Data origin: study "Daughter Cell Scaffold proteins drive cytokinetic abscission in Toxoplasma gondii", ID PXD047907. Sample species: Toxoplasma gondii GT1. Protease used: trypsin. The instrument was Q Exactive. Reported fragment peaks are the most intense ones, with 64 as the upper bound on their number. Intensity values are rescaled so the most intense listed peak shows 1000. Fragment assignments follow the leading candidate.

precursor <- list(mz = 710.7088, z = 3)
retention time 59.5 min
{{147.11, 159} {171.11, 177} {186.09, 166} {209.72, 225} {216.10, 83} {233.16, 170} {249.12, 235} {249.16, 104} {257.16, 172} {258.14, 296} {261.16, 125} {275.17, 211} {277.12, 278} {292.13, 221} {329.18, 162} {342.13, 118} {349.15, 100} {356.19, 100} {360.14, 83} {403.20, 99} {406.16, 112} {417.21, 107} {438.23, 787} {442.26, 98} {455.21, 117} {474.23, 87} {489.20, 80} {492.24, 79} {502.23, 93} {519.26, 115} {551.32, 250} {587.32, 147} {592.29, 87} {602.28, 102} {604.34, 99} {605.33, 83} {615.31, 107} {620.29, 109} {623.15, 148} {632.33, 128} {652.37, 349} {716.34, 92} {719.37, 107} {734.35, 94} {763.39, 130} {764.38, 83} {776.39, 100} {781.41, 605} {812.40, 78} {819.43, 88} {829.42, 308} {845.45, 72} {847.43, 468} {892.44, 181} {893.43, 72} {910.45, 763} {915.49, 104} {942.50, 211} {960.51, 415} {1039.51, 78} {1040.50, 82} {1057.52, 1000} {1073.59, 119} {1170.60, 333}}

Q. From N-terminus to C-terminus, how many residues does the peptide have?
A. Number of residues: 19.

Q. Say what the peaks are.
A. 147.11 is y1, 171.11 is b2, 186.09 is int(GQ), 216.10 is int(SGA), 233.16 is int(LF-CO), 249.12 is int(FE-CO), 257.16 is y2-H2O, 258.14 is y2-NH3, 261.16 is int(LF), 275.17 is y2, 277.12 is int(FE), 292.13 is int(QY), 329.18 is int(ISGA), 342.13 is int(EET-H2O), 349.15 is int(GQY), 356.19 is b4, 360.14 is int(EET), 406.16 is int(FEE), 438.23 is y3, 492.24 is int(QYIS), 502.23 is b5-NH3, 519.26 is b5, 551.32 is y4, 604.34 is a6, 615.31 is b6-NH3, 632.33 is b6, 652.37 is y5, 719.37 is b7, 763.39 is y6-H2O, 764.38 is y6-NH3, 776.39 is b8, 781.41 is y6, 819.43 is a9, 829.42 is b9-H2O, 847.43 is b9, 892.44 is y7-H2O, 893.43 is y7-NH3, 910.45 is y7, 942.50 is b10-H2O, 960.51 is b10, 1039.51 is y8-H2O, 1040.50 is y8-H2O M+1, 1057.52 is y8, 1073.59 is b11, 1170.60 is y9

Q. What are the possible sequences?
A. {"GLGQYISGAILFEETLYQK": "secure"}

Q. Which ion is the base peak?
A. What appears at m/z 1057.52 is y8, namely the last 8 residues (FEETLYQK), charge 1+.

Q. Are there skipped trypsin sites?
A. No missed cleavages.